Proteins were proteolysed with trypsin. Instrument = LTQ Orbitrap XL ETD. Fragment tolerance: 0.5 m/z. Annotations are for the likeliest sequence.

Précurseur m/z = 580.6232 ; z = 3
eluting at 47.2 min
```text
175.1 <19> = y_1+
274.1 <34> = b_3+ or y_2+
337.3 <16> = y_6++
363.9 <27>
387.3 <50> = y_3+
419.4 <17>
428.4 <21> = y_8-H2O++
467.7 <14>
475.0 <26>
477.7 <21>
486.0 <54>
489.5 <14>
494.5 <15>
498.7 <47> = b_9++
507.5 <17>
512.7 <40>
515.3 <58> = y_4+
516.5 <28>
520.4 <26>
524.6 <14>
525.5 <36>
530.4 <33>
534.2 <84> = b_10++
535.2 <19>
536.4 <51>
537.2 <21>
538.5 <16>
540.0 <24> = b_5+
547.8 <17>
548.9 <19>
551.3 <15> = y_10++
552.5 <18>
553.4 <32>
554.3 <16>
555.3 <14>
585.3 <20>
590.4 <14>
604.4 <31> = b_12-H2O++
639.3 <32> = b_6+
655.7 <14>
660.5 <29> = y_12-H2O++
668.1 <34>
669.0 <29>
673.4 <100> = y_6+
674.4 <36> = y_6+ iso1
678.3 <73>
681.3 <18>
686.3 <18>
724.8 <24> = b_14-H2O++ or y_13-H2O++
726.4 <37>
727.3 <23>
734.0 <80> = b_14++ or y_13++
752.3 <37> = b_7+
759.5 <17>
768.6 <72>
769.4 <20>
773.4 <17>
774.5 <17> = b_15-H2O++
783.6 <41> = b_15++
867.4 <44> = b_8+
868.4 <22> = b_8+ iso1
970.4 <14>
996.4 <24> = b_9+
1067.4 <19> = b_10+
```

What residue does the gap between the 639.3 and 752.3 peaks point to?
It works out to 113.0, which fits leucine or isoleucine (L/I) (residue mass 113.1).

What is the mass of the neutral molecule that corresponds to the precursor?
Take the m/z, subtract 1.00728, multiply what remains by 3, and you get 1738.848 Da.

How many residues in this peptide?
A total of 16 residues.

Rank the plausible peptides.
- DASEHVIDEATGQIVR	99%

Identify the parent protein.
COP9 signalosome complex subunit 12 (TCDM_04771, V5BKA5), residues 201 to 216.

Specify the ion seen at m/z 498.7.
m/z 498.7 is labelled b_9++, which refers to the first 9 residues (DASEHVIDE), charge 2+.